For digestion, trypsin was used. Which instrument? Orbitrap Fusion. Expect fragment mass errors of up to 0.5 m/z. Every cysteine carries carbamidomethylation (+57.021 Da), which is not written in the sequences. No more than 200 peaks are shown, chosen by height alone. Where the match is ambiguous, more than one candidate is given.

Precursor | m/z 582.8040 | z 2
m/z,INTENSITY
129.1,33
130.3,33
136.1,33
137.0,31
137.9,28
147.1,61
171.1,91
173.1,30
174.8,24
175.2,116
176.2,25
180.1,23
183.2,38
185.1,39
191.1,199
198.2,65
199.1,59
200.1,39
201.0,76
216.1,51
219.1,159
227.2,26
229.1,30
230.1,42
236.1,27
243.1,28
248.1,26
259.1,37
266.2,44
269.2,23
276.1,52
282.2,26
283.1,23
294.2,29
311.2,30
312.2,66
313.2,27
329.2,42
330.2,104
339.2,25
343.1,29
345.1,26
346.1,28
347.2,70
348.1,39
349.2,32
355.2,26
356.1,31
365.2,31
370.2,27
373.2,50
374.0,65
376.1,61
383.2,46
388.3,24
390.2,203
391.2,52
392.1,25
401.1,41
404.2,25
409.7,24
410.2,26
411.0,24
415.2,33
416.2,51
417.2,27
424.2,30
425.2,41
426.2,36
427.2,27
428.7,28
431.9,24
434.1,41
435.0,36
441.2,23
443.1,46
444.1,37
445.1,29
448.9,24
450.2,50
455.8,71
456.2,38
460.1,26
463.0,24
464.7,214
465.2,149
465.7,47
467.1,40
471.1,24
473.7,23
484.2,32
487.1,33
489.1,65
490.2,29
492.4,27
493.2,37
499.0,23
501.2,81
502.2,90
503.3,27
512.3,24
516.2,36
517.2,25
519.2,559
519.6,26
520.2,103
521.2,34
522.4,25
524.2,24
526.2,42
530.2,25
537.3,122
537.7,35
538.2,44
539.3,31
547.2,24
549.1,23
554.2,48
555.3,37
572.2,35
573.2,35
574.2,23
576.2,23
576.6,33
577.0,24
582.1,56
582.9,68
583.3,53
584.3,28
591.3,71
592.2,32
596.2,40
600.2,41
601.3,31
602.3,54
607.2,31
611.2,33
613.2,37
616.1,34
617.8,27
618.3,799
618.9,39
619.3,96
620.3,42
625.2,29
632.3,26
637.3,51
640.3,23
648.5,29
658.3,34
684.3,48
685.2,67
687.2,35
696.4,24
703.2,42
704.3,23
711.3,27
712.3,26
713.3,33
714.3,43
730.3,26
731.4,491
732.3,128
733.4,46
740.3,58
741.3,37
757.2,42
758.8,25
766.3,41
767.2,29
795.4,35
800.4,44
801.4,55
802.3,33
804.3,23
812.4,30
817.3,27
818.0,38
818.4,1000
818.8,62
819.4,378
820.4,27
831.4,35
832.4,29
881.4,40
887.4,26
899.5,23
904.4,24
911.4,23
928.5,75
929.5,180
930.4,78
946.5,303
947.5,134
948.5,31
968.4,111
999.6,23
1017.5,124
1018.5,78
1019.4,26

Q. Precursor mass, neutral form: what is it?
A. M = (m/z − 1.00728) × 2 = 1163.593 Da.

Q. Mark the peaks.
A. y1 (175.2); y2 (276.1); y3 (390.2); y4 (519.2); y5 (618.3); y6 (731.4); y7 (818.4); y8 (946.5); y9 (1017.5); b2 (219.1); b3 (347.2); b4 (434.1); b5 (547.2); y4-18 (501.2); y4-17 (502.2); y8-17 (929.5); b2-18 (201.0); b3-17 (330.2); b4-18 (416.2); a2 (191.1); y3+i (391.2); y4-17+i (503.3); y6+i (732.3); y8-17+i (930.4); y8+i (947.5); y9+i (1018.5)

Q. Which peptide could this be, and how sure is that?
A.
* FAQSLVENTR [near certain]

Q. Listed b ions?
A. b2, b3, b4 and b5.